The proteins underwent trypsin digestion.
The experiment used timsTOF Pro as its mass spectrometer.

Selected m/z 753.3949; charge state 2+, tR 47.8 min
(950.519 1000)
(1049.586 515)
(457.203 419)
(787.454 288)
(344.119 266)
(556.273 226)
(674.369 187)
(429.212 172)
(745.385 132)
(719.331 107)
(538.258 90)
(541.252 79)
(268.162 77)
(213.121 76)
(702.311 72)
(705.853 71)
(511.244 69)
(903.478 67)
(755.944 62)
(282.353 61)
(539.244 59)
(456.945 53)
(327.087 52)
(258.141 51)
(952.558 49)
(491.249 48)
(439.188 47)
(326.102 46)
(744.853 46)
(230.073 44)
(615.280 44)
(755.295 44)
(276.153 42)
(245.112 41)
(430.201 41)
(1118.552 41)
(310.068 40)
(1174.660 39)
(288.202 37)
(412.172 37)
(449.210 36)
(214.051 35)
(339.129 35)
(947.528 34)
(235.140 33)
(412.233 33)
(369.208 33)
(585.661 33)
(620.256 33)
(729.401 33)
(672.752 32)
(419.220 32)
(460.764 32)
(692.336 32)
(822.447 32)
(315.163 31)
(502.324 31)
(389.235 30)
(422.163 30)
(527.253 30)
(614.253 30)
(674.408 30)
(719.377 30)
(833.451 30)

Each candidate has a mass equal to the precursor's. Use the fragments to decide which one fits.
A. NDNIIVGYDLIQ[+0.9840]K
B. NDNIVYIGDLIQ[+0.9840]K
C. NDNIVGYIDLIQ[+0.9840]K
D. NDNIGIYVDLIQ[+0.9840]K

The answer is B.

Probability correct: 0.99
Annotation: b2 230.073, y2 276.153, b3 344.119, y3 389.235, b4-H2O 439.188, b4 457.203, y4 502.324, b5-H2O 538.258, b5-NH3 539.244, b5 556.273, y6 674.369, b6-NH3 702.311, b6 719.331, y7 787.454, y8 950.519, y9 1049.586